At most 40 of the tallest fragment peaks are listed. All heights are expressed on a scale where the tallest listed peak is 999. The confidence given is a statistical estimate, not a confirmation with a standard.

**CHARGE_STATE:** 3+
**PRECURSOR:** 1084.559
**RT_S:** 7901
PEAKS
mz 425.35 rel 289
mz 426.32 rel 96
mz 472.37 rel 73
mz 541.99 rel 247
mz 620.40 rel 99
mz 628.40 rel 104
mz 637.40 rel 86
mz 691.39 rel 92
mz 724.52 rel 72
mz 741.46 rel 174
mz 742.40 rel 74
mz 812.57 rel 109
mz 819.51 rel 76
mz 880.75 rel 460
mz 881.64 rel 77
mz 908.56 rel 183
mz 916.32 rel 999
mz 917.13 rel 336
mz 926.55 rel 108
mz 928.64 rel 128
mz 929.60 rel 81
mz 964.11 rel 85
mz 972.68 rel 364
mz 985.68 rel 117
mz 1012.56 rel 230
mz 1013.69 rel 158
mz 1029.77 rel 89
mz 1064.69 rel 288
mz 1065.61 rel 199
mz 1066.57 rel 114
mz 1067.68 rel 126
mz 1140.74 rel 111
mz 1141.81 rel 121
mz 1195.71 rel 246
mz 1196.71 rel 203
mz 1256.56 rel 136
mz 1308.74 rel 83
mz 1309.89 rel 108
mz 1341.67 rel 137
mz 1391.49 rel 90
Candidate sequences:
- (cam)-VTVDVGIAEAKPEDYDALLIPGGFSPDHLR, 0.70
Peaks accounted for:
916.32,b17++
880.75,b16++
972.68,b18++
425.35,y3+
1064.69,y10-H2O+
541.99,y10++
1195.71,y11+
1012.56,b10+
1196.71,y11+ isotope
741.46,b7+
1013.69,b10+ isotope
1341.67,y25++
928.64,y8+
985.68,y9+
1140.74,b11+
812.57,b8+
628.40,b6+
620.40,y5-NH3+
426.32,y3+ isotope
637.40,y5+
929.60,y8+ isotope
742.40,b7+ isotope
472.37,b4+
724.52,y6+

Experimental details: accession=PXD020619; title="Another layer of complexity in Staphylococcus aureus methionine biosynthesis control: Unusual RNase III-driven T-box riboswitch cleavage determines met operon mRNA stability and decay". The biological material was derived from Staphylococcus aureus subsp. aureus str. Newman. Sample details: strain: Newman; material: cells; medium: chemically defined medium without methionine; treatment: methionine addition after methionine deprivation; dose: 10 mM methionine; time: 240 min after methionine addition; method: Orbitrap Elite, label-free. The peptides come from proteins digested with trypsin. Fragmentation | CID. Fragment m/z values are accurate only to about 0.5.